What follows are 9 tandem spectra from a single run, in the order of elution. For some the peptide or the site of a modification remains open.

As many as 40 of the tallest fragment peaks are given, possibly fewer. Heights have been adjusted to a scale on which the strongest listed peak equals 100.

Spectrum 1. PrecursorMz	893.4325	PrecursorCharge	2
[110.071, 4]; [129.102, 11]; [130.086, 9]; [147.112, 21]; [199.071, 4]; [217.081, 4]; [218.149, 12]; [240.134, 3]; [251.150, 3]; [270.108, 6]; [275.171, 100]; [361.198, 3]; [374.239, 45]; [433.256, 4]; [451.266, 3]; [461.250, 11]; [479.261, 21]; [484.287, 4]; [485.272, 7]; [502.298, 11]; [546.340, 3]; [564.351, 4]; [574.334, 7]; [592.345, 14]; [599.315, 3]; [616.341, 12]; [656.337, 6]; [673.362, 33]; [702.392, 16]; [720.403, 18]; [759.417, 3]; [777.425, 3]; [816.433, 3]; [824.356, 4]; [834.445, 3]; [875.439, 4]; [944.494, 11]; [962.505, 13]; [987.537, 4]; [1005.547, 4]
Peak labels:
147.112  y1 +K
218.149  y2 +A
275.171  y3 +G
374.239  y4 +V
502.298  y5 +Q
616.341  y6 +N
673.362  y7 +G
824.356  y8 +C(triox)
479.261  b4
592.345  b5 +I
720.403  b6 +Q
777.425  b7 +G
834.445  b8 +G
962.505  b9 +Q
129.102  y1-H2O
130.086  y1-NH3
485.272  y5-NH3
599.315  y6-NH3
656.337  y7-NH3
461.250  b4-H2O
574.334  b5-H2O
702.392  b6-H2O
759.417  b7-H2O
816.433  b8-H2O
944.494  b9-H2O
451.266  a4
564.351  a5
251.150  int HI
110.071  imm. H
Peptide call: EIVHIQGGQC(triox)GNQVGAK (good, 90%)
Formula: C72H120N24O27S; Precursor mass error: +1.6 ppm

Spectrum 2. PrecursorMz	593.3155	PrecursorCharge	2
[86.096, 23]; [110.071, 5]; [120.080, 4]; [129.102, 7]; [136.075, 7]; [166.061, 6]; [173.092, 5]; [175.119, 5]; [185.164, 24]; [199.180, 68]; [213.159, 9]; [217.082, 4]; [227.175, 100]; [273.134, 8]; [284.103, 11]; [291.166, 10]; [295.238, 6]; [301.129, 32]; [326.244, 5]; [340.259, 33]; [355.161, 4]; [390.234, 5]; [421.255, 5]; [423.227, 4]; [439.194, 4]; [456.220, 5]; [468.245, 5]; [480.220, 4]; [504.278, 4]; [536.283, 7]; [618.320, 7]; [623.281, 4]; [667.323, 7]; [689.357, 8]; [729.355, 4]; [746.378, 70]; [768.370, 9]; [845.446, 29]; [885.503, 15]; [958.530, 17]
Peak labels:
885.503  y8
301.129  b2 +YH
768.370  b6
129.102  y1-H2O
273.134  a2
86.096  imm. L/I
110.071  imm. H
136.075  imm. Y
Peptide call: YHPEQIITGK (tentative, 40%) / something else (tentative, 60%)

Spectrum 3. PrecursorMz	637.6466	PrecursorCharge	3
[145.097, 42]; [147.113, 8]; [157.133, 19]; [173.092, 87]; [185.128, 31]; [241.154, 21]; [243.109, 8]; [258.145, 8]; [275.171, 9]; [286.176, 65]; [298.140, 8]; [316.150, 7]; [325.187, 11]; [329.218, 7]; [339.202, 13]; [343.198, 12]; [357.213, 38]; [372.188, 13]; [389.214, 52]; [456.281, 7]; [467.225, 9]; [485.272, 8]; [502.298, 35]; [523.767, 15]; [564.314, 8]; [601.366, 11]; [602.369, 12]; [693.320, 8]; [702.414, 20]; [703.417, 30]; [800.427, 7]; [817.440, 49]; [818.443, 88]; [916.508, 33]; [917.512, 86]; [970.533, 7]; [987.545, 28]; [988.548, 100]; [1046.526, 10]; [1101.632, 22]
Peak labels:
147.113  y1 +K
564.314  y5
389.214  y7²⁺ +NV
1046.526  y10 +PGD
523.767  y10²⁺
467.225  b4
693.320  b6 +PE
343.198  y3-NH3
Peptide call: HESIPEATPGDNVGFNVK (fair, 65%) / something else (speculative, 35%)

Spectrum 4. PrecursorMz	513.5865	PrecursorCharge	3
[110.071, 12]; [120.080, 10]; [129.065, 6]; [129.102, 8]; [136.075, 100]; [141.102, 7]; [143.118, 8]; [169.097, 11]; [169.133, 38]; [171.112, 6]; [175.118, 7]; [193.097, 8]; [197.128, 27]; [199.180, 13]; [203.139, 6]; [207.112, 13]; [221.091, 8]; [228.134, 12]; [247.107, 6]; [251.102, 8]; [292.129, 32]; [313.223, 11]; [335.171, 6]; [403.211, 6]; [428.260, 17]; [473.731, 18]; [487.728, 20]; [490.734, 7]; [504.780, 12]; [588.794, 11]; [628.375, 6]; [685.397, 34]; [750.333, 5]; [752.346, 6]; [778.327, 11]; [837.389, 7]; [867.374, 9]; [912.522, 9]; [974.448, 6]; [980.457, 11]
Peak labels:
203.139  y2 +IA
752.346  y7
867.374  y8 +D
980.457  y9 +L
490.734  y9²⁺
588.794  y11²⁺ +PV
129.065  b2 +AG
292.129  b3 +Y
110.071  imm. H
136.075  imm. Y
Peptide call: AGYAPVLDCHTAHIA (firm, 99%)
Formula: C68H103N19O20S; Precursor mass error: +1.9 ppm; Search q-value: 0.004

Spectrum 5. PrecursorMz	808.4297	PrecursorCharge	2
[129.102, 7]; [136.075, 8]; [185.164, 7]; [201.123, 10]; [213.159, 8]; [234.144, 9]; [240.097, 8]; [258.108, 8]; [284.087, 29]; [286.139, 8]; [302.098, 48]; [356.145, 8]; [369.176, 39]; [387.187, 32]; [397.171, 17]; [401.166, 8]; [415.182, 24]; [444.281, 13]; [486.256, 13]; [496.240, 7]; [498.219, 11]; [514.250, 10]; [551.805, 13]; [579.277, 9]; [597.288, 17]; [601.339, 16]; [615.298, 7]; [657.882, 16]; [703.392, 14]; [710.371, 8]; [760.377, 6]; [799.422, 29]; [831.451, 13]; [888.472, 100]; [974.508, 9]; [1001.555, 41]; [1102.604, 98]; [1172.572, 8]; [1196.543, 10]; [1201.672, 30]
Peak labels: no ion series assigned
Peptide call: unidentified

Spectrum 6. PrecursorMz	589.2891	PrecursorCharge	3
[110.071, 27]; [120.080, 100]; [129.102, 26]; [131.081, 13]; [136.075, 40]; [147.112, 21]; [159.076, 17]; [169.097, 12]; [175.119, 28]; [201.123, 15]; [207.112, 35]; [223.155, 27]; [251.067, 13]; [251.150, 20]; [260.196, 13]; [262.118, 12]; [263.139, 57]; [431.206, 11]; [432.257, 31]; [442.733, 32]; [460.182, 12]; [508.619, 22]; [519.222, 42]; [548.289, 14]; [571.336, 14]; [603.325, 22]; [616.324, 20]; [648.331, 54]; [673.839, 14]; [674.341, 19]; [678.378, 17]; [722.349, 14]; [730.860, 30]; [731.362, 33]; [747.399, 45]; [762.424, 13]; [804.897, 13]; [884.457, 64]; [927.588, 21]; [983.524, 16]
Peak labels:
175.119  y1 +R
432.257  y4 +ISG
648.331  y6 +TD
747.399  y7 +V
884.457  y8 +H
442.733  y8²⁺
983.524  y9 +V
616.324  y11²⁺ +TF
673.839  y12²⁺ +D
730.860  y13²⁺ +N
159.076  b2 +AS
722.349  y13-NH3²⁺
131.081  a2
201.123  int VT
262.118  int FN
110.071  imm. H
120.080  imm. F
674.341  y12²⁺ iso1
731.362  y13²⁺ iso1
Peptide call: ASFNDTFVHVTDISGR (firm, 99%)
Formula: C77H116N22O26; Precursor mass error: +1.3 ppm; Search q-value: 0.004

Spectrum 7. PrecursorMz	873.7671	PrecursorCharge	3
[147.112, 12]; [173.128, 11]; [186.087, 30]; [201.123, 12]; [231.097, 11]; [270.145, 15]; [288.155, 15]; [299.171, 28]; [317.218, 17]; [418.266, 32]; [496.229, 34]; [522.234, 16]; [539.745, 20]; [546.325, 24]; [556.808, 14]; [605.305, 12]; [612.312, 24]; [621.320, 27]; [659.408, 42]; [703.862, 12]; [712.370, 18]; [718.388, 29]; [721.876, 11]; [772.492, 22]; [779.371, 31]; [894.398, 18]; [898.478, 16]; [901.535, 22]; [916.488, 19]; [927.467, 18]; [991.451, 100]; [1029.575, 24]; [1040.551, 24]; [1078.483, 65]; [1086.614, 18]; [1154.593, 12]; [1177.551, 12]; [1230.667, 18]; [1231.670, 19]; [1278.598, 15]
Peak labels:
147.112  y1 +K
522.234  y6
779.371  y9 +GSL
894.398  y10 +D
991.451  y11 +P
496.229  y11²⁺
1078.483  y12 +S
539.745  y12²⁺
1177.551  y13 +V
1278.598  y14 +T
186.087  b2 +AN
299.171  b3 +L
927.467  b9
1040.551  b10 +L
1154.593  b11 +N
621.320  b12²⁺ +S
612.312  b12-H2O²⁺
712.370  b14-H2O²⁺
173.128  int VT-CO
201.123  int VT
270.145  int SVT-H2O
288.155  int SVT
Peptide call: ANLIGHTGYLNSVTVSPDGSLCASGGK as its M+1 isotope (firm, 98%)
Formula: C111H180N32O39S; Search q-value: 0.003

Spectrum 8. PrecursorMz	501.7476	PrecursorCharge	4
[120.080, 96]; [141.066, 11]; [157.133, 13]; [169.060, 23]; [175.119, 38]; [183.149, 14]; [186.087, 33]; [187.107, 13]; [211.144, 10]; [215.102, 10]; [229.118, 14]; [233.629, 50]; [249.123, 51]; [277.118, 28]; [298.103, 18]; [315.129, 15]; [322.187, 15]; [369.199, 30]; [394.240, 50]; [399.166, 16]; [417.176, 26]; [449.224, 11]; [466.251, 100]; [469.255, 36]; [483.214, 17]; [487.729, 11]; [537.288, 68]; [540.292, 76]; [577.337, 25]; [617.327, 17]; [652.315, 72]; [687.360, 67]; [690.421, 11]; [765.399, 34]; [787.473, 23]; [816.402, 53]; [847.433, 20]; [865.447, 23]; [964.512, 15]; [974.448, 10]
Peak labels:
175.119  y1 +R
369.199  y3 +GH
466.251  y4 +P
233.629  y4²⁺
537.288  y5 +A
652.315  y6 +D
765.399  y7 +I
277.118  b2 +FE
449.224  y4-NH3
847.433  y8-NH3
249.123  a2
229.118  int ID
120.080  imm. F
Peptide call: FETTKYYCTVIDAPGHR as its M+3 isotope (good, 90%)
Formula: C90H133N23O27S

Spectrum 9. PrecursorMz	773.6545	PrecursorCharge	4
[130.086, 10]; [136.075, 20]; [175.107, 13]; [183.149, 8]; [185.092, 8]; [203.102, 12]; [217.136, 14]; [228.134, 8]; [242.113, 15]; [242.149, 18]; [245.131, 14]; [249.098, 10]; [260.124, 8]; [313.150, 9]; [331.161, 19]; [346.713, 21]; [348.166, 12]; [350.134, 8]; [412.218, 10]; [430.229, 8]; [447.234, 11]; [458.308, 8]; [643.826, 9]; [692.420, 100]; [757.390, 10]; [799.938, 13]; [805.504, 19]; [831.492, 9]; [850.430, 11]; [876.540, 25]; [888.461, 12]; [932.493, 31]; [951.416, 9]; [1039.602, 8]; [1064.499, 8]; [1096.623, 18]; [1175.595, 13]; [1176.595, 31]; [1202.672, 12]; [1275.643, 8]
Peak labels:
458.308  y4
692.420  y6 +PH
346.713  y6²⁺
805.504  y7 +L
876.540  y8 +A
1039.602  y9 +Y
1096.623  y10 +G
799.938  y14²⁺
850.430  y24³⁺
203.102  b2 +TT
260.124  b3 +G
331.161  b4 +A
430.229  b5 +V
185.092  b2-H2O
242.113  b3-H2O
313.150  b4-H2O
412.218  b5-H2O
175.107  a2
228.134  int GAV
350.134  int YEG
136.075  imm. Y
Peptide call: TTGAVLD(-h2o)SGDGVTHTVPIYEGYALPHAVLR (speculative, 10%) / TTGAVLDSGD(-h2o)GVTHTVPIYEGYALPHAVLR (speculative, 10%) / TTGAVLDSGDGVT(-h2o)HTVPIYEGYALPHAVLR (speculative, 5%) / TTGAVLDSGDGVTHT(-h2o)VPIYEGYALPHAVLR (speculative, 5%) / something else (fair, 70%)
The site of the modification is ambiguous.

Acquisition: The study asks whether two mirusvirus-like genomic elements in the marine protist Aurantiochytrium limacinum, an episome (AurliV-1) and a chromosomal integrant (AurliV-2), are expressed and produce virions. Proteomes of cells grown in standard medium and under starvation were compared by label-free DDA and DIA LC-MS/MS to detect and quantify viral proteins. The sample: organism: Aurantiochytrium limacinum; strain: ATCC MYA-1381. Cleavage enzyme: trypsin. Mass spectrometer: Orbitrap Fusion Lumos. Fragmentation method: HCD.